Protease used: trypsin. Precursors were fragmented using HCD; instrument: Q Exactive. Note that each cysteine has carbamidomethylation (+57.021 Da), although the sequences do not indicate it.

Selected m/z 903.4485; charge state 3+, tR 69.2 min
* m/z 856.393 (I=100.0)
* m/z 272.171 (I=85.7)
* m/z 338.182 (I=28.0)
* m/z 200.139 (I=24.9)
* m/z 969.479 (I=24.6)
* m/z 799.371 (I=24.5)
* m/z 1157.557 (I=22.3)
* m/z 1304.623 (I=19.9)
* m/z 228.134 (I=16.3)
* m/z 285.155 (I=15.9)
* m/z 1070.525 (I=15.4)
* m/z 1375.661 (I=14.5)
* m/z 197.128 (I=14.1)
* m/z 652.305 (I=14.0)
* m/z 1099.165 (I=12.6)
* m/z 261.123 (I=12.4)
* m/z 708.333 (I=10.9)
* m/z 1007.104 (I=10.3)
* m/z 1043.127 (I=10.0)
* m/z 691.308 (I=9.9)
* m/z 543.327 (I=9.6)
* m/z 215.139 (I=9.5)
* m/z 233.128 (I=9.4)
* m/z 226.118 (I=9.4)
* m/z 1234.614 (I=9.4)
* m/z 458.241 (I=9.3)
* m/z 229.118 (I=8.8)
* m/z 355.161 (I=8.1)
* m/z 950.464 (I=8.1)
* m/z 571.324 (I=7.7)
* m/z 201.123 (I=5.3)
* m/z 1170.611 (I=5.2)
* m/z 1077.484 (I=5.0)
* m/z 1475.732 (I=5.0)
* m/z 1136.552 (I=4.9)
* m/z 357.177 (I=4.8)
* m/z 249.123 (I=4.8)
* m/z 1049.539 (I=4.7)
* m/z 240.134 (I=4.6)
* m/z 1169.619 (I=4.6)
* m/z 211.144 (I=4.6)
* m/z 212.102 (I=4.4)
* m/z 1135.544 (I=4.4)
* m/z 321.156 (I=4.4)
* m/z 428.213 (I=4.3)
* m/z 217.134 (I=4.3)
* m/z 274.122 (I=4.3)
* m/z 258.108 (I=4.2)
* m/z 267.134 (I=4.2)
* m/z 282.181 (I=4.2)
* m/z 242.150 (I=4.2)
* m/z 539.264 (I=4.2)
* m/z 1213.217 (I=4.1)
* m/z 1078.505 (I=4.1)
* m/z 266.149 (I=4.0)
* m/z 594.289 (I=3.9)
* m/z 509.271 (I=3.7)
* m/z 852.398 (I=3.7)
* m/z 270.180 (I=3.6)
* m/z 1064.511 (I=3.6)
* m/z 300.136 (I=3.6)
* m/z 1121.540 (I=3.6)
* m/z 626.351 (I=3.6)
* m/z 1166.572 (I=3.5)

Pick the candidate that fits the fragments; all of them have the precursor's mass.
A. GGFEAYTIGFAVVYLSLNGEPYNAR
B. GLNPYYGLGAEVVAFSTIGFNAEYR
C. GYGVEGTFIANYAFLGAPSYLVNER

Answer: B
A count of matched b and y ions gives 1 for A, 13 for B and 1 for C.

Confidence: 99%
Peak annotations:
ion	m/z
y2	338.182
y5	652.305
y6	799.371
y7	856.393
y8	969.479
y9	1070.525
y10	1157.557
y11	1304.623
y12	1375.661
b3	285.155
b6	708.333
b11	1135.544
b12	1234.614
y2-NH3	321.156
y4-NH3++	261.123
b6-NH3	691.308
int. TI-H2O	197.128
int. LN-CO	200.139
int. EV-CO	201.123
int. NP	212.102
int. TI	215.139
int. LN	228.134
int. EV	229.118
int. LGA	242.150
int. GAE	258.108
int. VVA	270.180
int. GAEV	357.177
int. PYYGL	594.289
b11 isotope	1136.552